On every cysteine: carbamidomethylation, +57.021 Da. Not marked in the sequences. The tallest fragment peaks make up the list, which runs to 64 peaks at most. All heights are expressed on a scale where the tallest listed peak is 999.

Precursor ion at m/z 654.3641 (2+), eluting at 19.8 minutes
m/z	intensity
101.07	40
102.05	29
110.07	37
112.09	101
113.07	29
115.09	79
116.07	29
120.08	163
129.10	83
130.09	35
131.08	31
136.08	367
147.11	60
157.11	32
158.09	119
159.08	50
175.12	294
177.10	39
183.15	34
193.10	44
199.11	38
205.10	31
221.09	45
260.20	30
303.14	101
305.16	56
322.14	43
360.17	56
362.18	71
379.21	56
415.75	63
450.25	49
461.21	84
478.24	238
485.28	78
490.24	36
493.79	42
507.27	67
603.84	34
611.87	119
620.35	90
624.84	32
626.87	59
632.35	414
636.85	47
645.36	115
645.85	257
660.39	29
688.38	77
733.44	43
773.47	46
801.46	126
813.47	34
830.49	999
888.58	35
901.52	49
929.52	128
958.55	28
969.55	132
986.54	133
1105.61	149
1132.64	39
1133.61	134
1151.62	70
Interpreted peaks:
ion	m/z
y1	175.12
y3	379.21
y4	507.27
y5	620.35
y6	733.44
y7	830.49
y7^2	415.75
y10^2	603.84
b2	159.08
b3	322.14
b4	478.24
b6	688.38
b7	801.46
b8	929.52
b9	986.54
b10	1133.61
y1-H2O	157.11
y1-NH3	158.09
y2-NH3	305.16
y3-NH3	362.18
y4-NH3	490.24
y8-NH3	969.55
y8-NH3^2	485.28
b4-NH3	461.21
a2	131.08
a4	450.25
a6	660.39
a8	901.52
a10	1105.61
prec-H2O^2	645.36
prec-NH3^2	645.85
internal-GF-CO	177.10
internal-GY-CO	193.10
internal-GF	205.10
internal-GY	221.09
Imm-Q	101.07
Imm-R-NH3	112.09
Imm-F	120.08
Imm-Y	136.08
Possible peptides: {"TGYRPILQGFR": "secure, 99%"}
Modified residues: none
Calculated monoisotopic mass: 1306.7146 Da
Mass error: -0.7 ppm
Share of listed intensity explained: 75%
Bond coverage: 10 of 10
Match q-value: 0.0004
Neutral mass: 1306.714 Da
Stretches of unproven order: none

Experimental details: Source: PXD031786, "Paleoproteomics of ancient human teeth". Species: Homo sapiens. Sample details: material: ancient tooth. Peptides were generated by digestion with trypsin. Data were collected on Orbitrap Exploris 480.